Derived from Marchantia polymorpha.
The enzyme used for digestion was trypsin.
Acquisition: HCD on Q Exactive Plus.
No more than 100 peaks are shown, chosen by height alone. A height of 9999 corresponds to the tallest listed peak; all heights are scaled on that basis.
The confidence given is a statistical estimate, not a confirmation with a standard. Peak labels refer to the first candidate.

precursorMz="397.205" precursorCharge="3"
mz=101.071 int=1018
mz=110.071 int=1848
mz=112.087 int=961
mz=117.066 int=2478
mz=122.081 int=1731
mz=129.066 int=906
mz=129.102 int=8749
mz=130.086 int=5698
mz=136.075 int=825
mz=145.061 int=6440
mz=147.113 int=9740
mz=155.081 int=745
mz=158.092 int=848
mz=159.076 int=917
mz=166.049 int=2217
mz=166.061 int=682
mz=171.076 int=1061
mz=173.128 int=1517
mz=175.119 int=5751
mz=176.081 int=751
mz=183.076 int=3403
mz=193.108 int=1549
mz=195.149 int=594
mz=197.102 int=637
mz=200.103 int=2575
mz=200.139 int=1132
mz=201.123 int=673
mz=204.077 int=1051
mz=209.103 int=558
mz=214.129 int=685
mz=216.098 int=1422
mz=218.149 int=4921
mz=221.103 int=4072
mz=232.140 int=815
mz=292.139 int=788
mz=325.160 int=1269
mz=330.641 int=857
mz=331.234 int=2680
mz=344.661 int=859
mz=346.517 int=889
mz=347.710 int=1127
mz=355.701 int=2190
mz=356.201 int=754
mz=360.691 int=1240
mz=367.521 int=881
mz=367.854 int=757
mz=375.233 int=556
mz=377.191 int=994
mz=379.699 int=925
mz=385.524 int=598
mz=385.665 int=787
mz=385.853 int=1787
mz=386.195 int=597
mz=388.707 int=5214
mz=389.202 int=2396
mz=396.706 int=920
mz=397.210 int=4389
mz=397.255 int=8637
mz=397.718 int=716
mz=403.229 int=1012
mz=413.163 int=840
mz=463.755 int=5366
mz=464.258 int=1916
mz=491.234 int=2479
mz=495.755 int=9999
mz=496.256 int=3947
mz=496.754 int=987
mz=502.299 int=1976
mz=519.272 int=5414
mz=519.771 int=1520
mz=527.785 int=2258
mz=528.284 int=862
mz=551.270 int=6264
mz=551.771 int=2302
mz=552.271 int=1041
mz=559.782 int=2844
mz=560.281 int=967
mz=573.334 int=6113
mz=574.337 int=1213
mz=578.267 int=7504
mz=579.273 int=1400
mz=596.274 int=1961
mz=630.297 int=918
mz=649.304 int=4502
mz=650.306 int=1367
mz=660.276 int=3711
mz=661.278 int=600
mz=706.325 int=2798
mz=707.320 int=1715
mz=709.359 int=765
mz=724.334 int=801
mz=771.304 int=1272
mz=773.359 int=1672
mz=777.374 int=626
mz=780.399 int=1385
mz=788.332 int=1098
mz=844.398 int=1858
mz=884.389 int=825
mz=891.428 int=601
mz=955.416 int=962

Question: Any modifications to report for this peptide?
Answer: Yes, the following: oxidation on M6.

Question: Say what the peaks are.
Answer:
y1 +K: 147.113
y2 +A: 218.149
y3 +I: 331.234
y7: 777.374
y9++ +GR: 495.755
y10++ +Q: 559.782
b2 +AQ: 200.103
y1-H2O: 129.102
y1-NH3: 130.086
y2-H2O: 200.139
y2-NH3: 201.123
y9-CH4SO++: 463.755
y10-CH4SO++: 527.785
y10-NH3++: 551.270
b2-NH3: 183.076
Imm-Q: 101.071
Imm-R-NH3: 112.087
y9-CH4SO++ 13C: 464.258
y9++ 13C: 496.256
y9++ 13C2: 496.754
y10-CH4SO++ 13C: 528.284
y10-NH3++ 13C: 551.771
y10-NH3++ 13C2: 552.271
y10++ 13C: 560.281

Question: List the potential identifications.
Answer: AQGRPM(ox)SDIAK, secure, 99%